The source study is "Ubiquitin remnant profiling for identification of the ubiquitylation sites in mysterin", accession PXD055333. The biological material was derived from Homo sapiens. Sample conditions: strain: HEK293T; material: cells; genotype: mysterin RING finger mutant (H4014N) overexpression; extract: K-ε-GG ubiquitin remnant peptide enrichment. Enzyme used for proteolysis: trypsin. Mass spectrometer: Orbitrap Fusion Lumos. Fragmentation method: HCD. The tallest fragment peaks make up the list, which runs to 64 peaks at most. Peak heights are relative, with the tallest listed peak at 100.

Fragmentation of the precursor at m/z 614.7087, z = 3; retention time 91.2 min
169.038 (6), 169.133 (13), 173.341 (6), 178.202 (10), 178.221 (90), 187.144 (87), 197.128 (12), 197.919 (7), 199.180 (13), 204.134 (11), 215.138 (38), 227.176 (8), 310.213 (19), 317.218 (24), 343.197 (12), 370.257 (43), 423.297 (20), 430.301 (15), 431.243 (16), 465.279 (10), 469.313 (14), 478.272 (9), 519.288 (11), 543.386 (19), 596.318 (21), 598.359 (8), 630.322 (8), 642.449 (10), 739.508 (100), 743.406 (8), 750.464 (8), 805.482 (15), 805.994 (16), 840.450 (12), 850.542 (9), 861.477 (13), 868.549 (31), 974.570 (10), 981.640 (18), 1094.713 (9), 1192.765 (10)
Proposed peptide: TLQYK(+114.04)LLEPVLLLGK (confidence 0.99)
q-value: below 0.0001
Protein: Small ribosomal subunit protein uS9 (RPS16, P62249)
Order not shown by the fragments: T1-L2, Y4-K5, G14-K15
Fragment assignments: 204.134 [y2+ +GK], 317.218 [y3+ +L], 430.301 [y4+ +L], 543.386 [y5+ +L], 642.449 [y6+ +V], 739.508 [y7+ +P], 370.257 [y7++], 868.549 [y8+ +E], 981.640 [y9+ +L], 1094.713 [y10+ +L], 750.464 [y12++ +YK(+114.04)], 215.138 [b2+ +TL], 343.197 [b3+ +Q], 861.477 [b6+ +YK(+114.04)L], 431.243 [b6++], 974.570 [b7+ +L], 850.542 [y8-H2O+], 805.482 [y13-H2O++], 197.128 [b2-H2O+], 187.144 [a2+], 199.180 [internal LL-CO], 227.176 [internal LL], 310.213 [internal PVL], 423.297 [internal PVLL], 469.313 [internal K(+114.04)LL], 519.288 [internal YK(+114.04)L], 598.359 [internal K(+114.04)LLE]